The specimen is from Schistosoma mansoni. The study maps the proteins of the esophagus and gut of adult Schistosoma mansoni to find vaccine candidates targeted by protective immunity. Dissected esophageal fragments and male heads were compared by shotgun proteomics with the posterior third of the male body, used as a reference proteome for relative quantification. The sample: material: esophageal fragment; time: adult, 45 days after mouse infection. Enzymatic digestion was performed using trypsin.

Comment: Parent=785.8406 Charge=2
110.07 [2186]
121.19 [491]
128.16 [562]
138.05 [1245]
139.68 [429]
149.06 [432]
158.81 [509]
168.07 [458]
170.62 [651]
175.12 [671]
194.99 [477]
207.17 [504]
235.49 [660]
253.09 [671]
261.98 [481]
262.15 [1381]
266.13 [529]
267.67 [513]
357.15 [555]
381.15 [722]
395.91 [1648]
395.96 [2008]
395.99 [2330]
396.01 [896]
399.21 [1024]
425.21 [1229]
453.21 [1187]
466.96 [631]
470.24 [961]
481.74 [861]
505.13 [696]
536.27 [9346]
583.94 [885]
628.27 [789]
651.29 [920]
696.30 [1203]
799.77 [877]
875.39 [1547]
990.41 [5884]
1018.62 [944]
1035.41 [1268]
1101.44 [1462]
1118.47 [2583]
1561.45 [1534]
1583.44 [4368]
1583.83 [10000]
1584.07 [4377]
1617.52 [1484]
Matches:
1. LSDHQDSHDHHSR, probability 99%
Modified residues: none; Chemical formula: C62H91N25O24; Calculated mass: 1569.6669 Da; Error: -0.1 ppm; Cleavages seen: 9 of 12; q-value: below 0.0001; Protein: Tropomyosin, putative (G4LV43); Order not shown by the fragments: L1-D3, S7-H8
Matched peaks: imm(H) 110.07, y1 175.12, internal-DH 253.09, y2 262.15, internal-HQ 266.13, internal-DHQ 381.15, y3 399.21, a4 425.21, b4 453.21, y4 536.27, y10²⁺ 628.27, y5 651.29, b6 696.30, y7 875.39, y8 990.41, b9 1035.41, y9-NH3 1101.44, y9 1118.47